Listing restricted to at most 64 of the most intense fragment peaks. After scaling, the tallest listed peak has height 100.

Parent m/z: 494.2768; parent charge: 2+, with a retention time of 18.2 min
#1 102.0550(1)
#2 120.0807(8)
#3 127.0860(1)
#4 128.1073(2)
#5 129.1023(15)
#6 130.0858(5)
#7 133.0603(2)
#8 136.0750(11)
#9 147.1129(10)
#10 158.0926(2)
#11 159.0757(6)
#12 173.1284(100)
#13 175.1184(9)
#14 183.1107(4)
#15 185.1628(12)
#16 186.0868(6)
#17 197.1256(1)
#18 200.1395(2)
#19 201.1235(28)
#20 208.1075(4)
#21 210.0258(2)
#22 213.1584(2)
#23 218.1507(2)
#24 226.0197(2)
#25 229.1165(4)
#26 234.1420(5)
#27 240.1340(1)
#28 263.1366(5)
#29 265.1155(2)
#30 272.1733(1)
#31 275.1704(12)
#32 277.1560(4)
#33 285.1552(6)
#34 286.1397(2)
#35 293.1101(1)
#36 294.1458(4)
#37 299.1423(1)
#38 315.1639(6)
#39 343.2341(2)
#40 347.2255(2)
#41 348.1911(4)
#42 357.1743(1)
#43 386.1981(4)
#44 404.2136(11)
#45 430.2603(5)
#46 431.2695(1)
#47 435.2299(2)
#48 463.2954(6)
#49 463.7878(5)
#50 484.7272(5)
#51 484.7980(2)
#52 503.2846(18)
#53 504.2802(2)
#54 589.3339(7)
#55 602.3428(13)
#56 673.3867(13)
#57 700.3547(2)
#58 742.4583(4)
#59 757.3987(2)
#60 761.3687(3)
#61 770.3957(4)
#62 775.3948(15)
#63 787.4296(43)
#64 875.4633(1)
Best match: SINAVVEGAK 0.99
Modified residues: none
Chemical formula: C42H74N12O15
Theoretical neutral mass: 986.5397 Da
Share of listed intensity explained: 67%
Bonds covered: 8 of 9
Species: Bacillus subtilis
Measured neutral mass: 986.539 Da
Assigned peaks: {"147.1129": "y1", "218.1507": "y2", "275.1704": "y3", "404.2136": "y4", "503.2846": "y5", "602.3428": "y6", "673.3867": "y7", "787.4296": "y8", "201.1235": "b2", "315.1639": "b3", "386.1981": "b4", "770.3957": "b8", "129.1023": "y1-18", "130.0858": "y1-17", "200.1395": "y2-18", "183.1107": "b2-18", "173.1284": "a2", "158.0926": "int(NA-28)", "186.0868": "int(NA)", "229.1165": "int(VE)", "285.1552": "int(NAV)", "286.1397": "int(VEG)", "357.1743": "int(VEGA)", "102.0550": "imm E"}

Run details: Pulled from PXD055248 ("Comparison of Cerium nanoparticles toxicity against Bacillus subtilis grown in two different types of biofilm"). The origin of the sample is Bacillus subtilis. Experimental condition: strain: NCIB3610. Proteins were digested with trypsin. The instrument was Q Exactive.